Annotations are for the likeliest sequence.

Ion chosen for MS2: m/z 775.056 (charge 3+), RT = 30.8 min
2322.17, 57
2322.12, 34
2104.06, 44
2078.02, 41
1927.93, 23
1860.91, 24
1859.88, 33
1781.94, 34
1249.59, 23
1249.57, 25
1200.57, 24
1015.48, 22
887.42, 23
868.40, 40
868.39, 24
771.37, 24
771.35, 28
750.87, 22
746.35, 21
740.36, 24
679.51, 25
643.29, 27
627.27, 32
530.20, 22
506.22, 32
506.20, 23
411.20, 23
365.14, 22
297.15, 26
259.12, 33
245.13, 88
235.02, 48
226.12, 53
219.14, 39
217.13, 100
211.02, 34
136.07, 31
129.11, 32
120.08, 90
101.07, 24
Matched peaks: 245.13 -> b2 | 887.42 -> b8 | 1015.48 -> b9 | 1200.57 -> b11 | 750.87 -> b14^2+ | 411.20 -> b4-H2O | 627.27 -> b6-H2O | 217.13 -> a2 | 643.29 -> PSSEEL internal | 101.07 -> imm Q | 120.08 -> imm F
Leading candidate: FPPSSEELQANKATLVCLM[+15.9949]ND (90%)
Elemental formula: C99H159N25O35S2; Matched intensity: 34%; Cleavages seen: 5 of 20; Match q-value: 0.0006; Source protein: Immunoglobulin lambda-like polypeptide 1 (IGLL1, P15814); Position in protein: 119-139; Species: Homo sapiens; Neutral mass: 2322.146 Da; Order taken from the database: F1-P2, P3-L8, A10-N11, K12-T14, L15-D21

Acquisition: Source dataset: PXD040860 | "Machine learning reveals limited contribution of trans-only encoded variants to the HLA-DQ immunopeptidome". Sample organism: Homo sapiens. Experimental condition: run type: fraction series; strain: IHW09060; material: HLA-homozygous B lymphoblastoid cells; medium: RPMI with 15% fetal bovine serum and sodium pyruvate; extract: HLA-DQ-bound peptides (SPVL3 antibody affinity eluate); fraction: RP-HPLC fraction 24. Undigested sample; no protease applied. Measurements were performed with TripleTOF 5600 as the instrument.